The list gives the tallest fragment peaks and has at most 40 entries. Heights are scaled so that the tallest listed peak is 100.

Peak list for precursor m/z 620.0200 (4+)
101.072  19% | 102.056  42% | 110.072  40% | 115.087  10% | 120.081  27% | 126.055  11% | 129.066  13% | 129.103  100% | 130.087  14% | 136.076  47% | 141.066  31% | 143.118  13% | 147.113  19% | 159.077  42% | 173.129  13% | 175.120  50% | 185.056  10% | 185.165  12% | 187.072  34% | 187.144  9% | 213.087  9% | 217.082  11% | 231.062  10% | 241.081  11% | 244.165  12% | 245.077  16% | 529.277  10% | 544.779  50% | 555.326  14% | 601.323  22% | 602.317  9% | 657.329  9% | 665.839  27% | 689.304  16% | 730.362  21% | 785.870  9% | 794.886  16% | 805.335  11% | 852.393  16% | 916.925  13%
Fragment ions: 175.120 = y1 +R; 544.779 = y9^2+; 601.323 = y10^2+ +L; 665.839 = y11^2+ +E; 730.362 = y12^2+ +E; 794.886 = y13^2+ +E; 852.393 = y14^2+ +D; 916.925 = y15^2+ +E; 187.072 = b2 +GE; 657.329 = y11-17^2+; 785.870 = y13-18^2+; 159.077 = a2; 101.072 = immonium Q; 102.056 = immonium E
Sequence: GEVDDEEDEEELGEEERGQKR
Certainty: highly likely, 90%
Mods: none
Calculated monoisotopic mass: 2476.0474 Da
Cleavages seen: 9 of 20
Protein match: Acidic leucine-rich nuclear phosphoprotein 32 family member A (ANP32A, P39687)
Position in protein: 217-237
Order taken from the database: G1-E2, V3-E6, G13-K20

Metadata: Organism(s): Homo sapiens. Sample conditions: material: peripheral blood mononuclear cells; treatment: inflammatory stimulation plus dexamethasone; extract: cytoplasmic proteins. Note that fragmentation was by HCD.